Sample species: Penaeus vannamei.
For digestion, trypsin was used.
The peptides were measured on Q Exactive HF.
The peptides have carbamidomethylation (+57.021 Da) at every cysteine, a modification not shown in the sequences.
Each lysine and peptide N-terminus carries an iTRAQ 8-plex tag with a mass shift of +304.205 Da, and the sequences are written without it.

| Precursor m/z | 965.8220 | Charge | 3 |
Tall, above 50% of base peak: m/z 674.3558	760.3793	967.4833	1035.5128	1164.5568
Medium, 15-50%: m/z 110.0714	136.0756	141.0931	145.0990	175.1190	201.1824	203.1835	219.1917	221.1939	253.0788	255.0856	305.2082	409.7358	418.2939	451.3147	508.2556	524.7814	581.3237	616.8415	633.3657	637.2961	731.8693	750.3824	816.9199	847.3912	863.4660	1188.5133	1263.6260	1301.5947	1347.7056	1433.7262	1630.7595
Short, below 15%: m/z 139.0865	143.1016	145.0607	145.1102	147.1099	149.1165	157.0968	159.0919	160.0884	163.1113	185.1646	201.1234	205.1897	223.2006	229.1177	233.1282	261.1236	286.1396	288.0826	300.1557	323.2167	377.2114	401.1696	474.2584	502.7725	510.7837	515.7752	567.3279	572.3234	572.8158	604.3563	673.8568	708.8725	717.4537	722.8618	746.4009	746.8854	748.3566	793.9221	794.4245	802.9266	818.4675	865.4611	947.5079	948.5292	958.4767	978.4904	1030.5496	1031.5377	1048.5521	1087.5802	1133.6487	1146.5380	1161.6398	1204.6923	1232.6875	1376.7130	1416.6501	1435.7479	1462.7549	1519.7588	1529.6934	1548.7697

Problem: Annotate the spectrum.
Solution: y1 (175.12), y3 (377.21), y4 (508.26), y5 (637.30), y6 (750.38), y7 (863.47), y8 (978.49), y9 (1035.51), y10 (1164.56), y11 (1263.63), y12 (1376.71), y13 (1433.73), y14 (1548.77), b1 (418.29), b4 (818.47), b4 2+ (409.74), b5 (947.51), b5 2+ (474.26), b6 (1048.55), b6 2+ (524.78), b7 (1161.64), b7 2+ (581.32), b8 (1232.69), b8 2+ (616.84), b9 (1347.71), b9 2+ (674.36), b10 2+ (731.87), b11 (1519.76), b11 2+ (760.38), b12 2+ (816.92), y10-H2O (1146.54), b6-H2O (1030.55), b6-NH3 (1031.54), b6-H2O 2+ (515.78), b7-H2O 2+ (572.32), b7-NH3 2+ (572.82), b10-H2O 2+ (722.86), a7 (1133.65), internal VE-CO (201.12), internal VE (229.12), internal N[Deamidated]GI (286.14), internal DN[Deamidated]G (288.08), internal IAD (300.16), internal DN[Deamidated]GI (401.17)

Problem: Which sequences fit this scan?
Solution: LREDETIADN[Deamidated]GIVEGDIIEMTTR (99%)

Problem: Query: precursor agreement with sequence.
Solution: Using the theoretical m/z of 965.8235, one obtains an error of -1.5 ppm.

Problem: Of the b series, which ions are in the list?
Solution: b1, b4, b5, b6, b7, b8, b9, b10, b11 and b12.

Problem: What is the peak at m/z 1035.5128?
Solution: Peak m/z 1035.5128 -> y9: the last 9 residues (GDIIEMTTR), charge 1+.

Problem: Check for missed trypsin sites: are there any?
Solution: 1 found, after R2.